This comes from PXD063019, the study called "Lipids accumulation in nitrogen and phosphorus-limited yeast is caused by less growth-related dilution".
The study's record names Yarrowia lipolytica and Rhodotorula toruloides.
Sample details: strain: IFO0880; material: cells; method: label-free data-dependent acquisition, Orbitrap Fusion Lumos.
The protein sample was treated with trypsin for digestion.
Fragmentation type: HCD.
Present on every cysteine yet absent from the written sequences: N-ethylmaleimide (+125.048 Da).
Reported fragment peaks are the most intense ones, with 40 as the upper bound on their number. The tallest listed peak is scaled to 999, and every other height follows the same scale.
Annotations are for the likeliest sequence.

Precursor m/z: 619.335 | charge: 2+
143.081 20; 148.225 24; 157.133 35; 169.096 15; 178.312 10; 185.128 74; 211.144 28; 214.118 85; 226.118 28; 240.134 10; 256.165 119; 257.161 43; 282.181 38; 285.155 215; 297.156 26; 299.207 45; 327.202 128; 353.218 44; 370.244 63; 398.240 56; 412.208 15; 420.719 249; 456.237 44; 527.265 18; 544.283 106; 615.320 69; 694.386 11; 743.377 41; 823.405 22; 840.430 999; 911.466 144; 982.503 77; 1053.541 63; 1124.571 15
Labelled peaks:
y5: 544.283
y6 +A: 615.320
y7 +Q: 743.377
y8 +P: 840.430
y8^2: 420.719
y9 +A: 911.466
y9^2: 456.237
y10 +A: 982.503
y11 +A: 1053.541
y12 +A: 1124.571
b2 +IA: 185.128
b3 +A: 256.165
b4 +A: 327.202
b5 +A: 398.240
b8 +PQA: 694.386
y8-NH3: 823.405
y8-NH3^2: 412.208
a2: 157.133
a4: 299.207
a5: 370.244
internal AA: 143.081
internal AP: 169.096
internal AAA: 214.118
internal PQ: 226.118
internal AAP: 240.134
internal AAAA: 285.155
internal APQ: 297.156
Leading candidate: IAAAAPQAPANSR, 99%
Elemental formula: C52H88N18O17; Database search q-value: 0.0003; Measured neutral mass: 1236.655 Da